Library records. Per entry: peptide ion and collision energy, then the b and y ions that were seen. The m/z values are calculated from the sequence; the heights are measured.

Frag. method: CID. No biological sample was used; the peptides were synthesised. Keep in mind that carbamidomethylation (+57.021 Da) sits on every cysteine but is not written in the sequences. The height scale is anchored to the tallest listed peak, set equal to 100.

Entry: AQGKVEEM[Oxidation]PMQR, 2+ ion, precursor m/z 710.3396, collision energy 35
peak 303.178 2 y2
peak 385.219 2 b4
peak 484.288 8 b5
peak 531.271 14 y4
peak 582.281 23 y9++
peak 610.792 13 y10++
peak 613.330 3 b6
peak 674.821 3 y11++
peak 678.306 100 y5
peak 742.373 8 b7
peak 807.349 8 y6
peak 889.408 5 b8
peak 936.391 18 y7
peak 1035.460 19 y8
peak 1220.576 4 y10
peak 1245.560 1 b11

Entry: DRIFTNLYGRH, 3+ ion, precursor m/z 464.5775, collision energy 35
peak 136.571 3 b2++
peak 156.077 6 y1
peak 185.103 1 y3++
peak 266.648 19 b4++
peak 272.135 2 b2
peak 312.178 2 y2
peak 317.171 2 b5++
peak 323.177 10 y5++
peak 369.199 73 y3
peak 374.193 4 b6++
peak 380.198 5 y6++
peak 385.219 3 b3
peak 430.722 23 y7++
peak 504.257 4 y8++
peak 512.267 4 b8++
peak 532.263 100 y4
peak 540.777 2 b9++
peak 618.828 15 b10++
peak 633.336 9 b5
peak 645.347 11 y5
peak 747.378 41 b6
peak 759.390 2 y6
peak 860.462 21 b7

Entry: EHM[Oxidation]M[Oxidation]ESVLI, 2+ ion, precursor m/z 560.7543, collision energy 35
peak 245.186 16 y2
peak 431.286 1 y4
peak 438.665 17 b7++
peak 495.207 100 b8++
peak 690.222 2 b5
peak 777.254 2 b6
peak 876.323 34 b7
peak 989.407 10 b8

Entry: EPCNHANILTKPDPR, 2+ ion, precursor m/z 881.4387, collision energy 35
peak 272.172 54 y2
peak 484.251 5 y4
peak 527.306 1 y9++
peak 612.346 3 y5
peak 638.235 2 b5
peak 688.343 1 b12++
peak 709.272 2 b6
peak 713.394 4 y6
peak 768.391 6 y13++
peak 794.383 1 b14++
peak 816.917 27 y14++
peak 823.315 2 b7
peak 826.478 6 y7
peak 936.399 3 b8
peak 939.562 2 y8
peak 1049.483 3 b9
peak 1053.605 5 y9
peak 1124.642 3 y10
peak 1150.531 3 b10
peak 1261.701 4 y11
peak 1278.626 5 b11
peak 1375.679 2 b12
peak 1490.706 100 b13
peak 1587.758 2 b14

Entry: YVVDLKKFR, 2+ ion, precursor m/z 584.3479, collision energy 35
peak 175.119 3 y1
peak 263.139 33 b2
peak 289.692 1 y4++
peak 322.187 15 y2
peak 346.234 25 y5++
peak 362.207 4 b3
peak 403.748 14 y6++
peak 450.282 39 y3
peak 453.282 100 y7++
peak 477.234 16 b4
peak 502.816 25 y8++
peak 578.377 33 y4
peak 590.318 4 b5
peak 691.461 41 y5
peak 718.413 3 b6
peak 806.488 48 y6
peak 846.508 6 b7
peak 905.557 64 y7
peak 993.577 4 b8
peak 1004.625 2 y8

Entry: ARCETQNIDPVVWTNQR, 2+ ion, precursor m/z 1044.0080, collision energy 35
peak 517.219 1 b4
peak 704.347 3 y5
peak 803.416 2 y6
peak 973.452 1 b8
peak 999.537 100 y8
peak 1088.479 98 b9
peak 1114.564 2 y9
peak 1284.600 1 b11
peak 1383.669 3 b12
peak 1570.797 2 y13

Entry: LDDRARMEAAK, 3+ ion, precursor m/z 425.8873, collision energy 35
peak 147.113 9 y1
peak 229.118 15 b2
peak 275.139 6 y5++
peak 289.187 6 y3
peak 344.145 15 b3
peak 364.196 6 b6++
peak 388.708 6 y7++
peak 466.758 24 y8++
peak 494.237 24 b8++
peak 500.246 3 b4
peak 524.272 41 y9++
peak 529.756 41 b9++
peak 549.270 9 y5
peak 565.275 100 b10++
peak 581.785 59 y10++

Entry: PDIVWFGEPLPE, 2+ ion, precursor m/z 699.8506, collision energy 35
peak 213.087 2 b2
peak 245.113 32 y2
peak 326.171 4 b3
peak 358.197 9 y3
peak 425.239 15 b4
peak 455.250 30 y4
peak 584.293 11 y5
peak 611.319 100 b5
peak 641.314 66 y6
peak 758.387 66 b6
peak 788.383 72 y7
peak 815.409 9 b7
peak 944.451 43 b8
peak 974.462 36 y8
peak 1073.530 4 y9
peak 1154.588 62 b10
peak 1251.641 9 b11

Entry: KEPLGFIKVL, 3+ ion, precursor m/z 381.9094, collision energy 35
peak 132.102 4 y1
peak 231.170 2 y2
peak 234.644 3 b4++
peak 236.678 24 y4++
peak 258.145 1 b2
peak 263.155 11 b5++
peak 310.213 74 y5++
peak 336.689 43 b6++
peak 338.723 45 y6++
peak 355.198 9 b3
peak 359.265 34 y3
peak 393.231 9 b7++
peak 443.792 3 y8++
peak 457.279 3 b8++
peak 468.282 31 b4
peak 472.349 100 y4
peak 506.813 41 b9++
peak 508.313 3 y9++
peak 525.303 77 b5
peak 619.418 12 y5
peak 672.372 23 b6
peak 676.439 13 y6
peak 785.456 1 b7

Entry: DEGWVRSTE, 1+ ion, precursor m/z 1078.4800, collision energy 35
peak 488.178 2 b4
peak 492.241 1 y4
peak 587.246 2 b5
peak 591.310 1 y5
peak 743.347 7 b6
peak 777.389 1 y6
peak 830.379 2 b7
peak 834.410 49 y7
peak 931.427 5 b8
peak 963.453 100 y8

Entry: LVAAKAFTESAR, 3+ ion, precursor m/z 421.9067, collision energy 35
peak 213.160 9 b2
peak 490.762 3 y9++
peak 526.280 100 y10++
peak 575.814 4 y11++

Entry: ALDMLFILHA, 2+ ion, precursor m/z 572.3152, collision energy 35
peak 185.128 5 b2
peak 227.114 11 y2
peak 300.155 6 b3
peak 340.198 11 y3
peak 357.221 3 y6++
peak 431.196 10 b4
peak 453.282 30 y4
peak 480.255 5 y8++
peak 527.791 91 b9++
peak 536.797 51 y9++
peak 544.280 100 b5
peak 600.350 54 y5
peak 691.348 26 b6
peak 713.434 25 y6
peak 804.432 14 b7
peak 844.475 12 y7
peak 917.516 18 b8
peak 959.502 30 y8
peak 1054.575 1 b9